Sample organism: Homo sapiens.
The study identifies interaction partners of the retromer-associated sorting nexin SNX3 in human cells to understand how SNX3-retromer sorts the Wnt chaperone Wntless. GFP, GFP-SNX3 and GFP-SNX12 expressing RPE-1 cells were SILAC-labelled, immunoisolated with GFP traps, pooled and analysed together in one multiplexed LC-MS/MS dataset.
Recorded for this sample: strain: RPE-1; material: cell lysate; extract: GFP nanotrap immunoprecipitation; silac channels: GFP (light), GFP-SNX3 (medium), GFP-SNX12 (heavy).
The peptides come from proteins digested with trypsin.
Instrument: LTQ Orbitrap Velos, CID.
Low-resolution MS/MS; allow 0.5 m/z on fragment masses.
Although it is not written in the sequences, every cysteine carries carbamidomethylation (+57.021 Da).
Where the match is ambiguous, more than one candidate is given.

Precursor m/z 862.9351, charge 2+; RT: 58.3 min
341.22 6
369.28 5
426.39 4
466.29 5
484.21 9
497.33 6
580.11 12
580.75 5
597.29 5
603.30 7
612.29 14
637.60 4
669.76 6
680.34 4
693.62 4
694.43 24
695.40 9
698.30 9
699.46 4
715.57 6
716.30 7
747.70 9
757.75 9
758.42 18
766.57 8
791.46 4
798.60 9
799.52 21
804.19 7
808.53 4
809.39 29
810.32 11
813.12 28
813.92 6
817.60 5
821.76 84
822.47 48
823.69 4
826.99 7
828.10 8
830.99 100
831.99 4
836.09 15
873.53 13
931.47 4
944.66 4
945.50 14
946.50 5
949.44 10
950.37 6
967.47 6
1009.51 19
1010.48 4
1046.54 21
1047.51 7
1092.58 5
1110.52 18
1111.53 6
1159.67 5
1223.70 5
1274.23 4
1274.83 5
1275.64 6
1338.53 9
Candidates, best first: {"ETGVDLTK(+8.01)DNM(+15.99)ALQR(+10.01)": "99%"}
Modifications: a heavy SILAC label on K8, oxidation on M11 and a heavy SILAC label on R15 | Elemental formula: C57[13C]12H119N15[15N]6O27S | Theoretical neutral mass: 1723.8530 Da | Mass error: +1.6 ppm | Cleavages seen: 9 of 14 | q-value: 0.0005 | From protein: Stress-70 protein, mitochondrial (HSPA9, P38646) | Protein positions: 293-307 | Species: Homo sapiens | Precursor neutral mass: 1723.856 Da | Order not fixed by the main ion series: T2-V4, N10-M11, L13-R15
What each peak is: {"b_4-H2O+": 369.28, "y_3+": 426.39, "b_5-H2O+": 484.21, "y_4+": 497.33, "b_6-H2O+": 597.29, "y_10++": 612.29, "b_7-H2O+": 698.30, "b_7-H2O+ 13C": 699.46, "b_7+": 716.30, "y_6+": 758.42, "y_14++": 798.60, "y_7+": 873.53, "b_9-H2O+": 949.44, "b_9+": 967.47, "y_8+": 1009.51, "y_8+ 13C": 1010.48, "y_9-H2O+": 1092.58, "y_9+": 1110.52, "y_9+ 13C": 1111.53, "y_10+": 1223.70, "y_11+": 1338.53}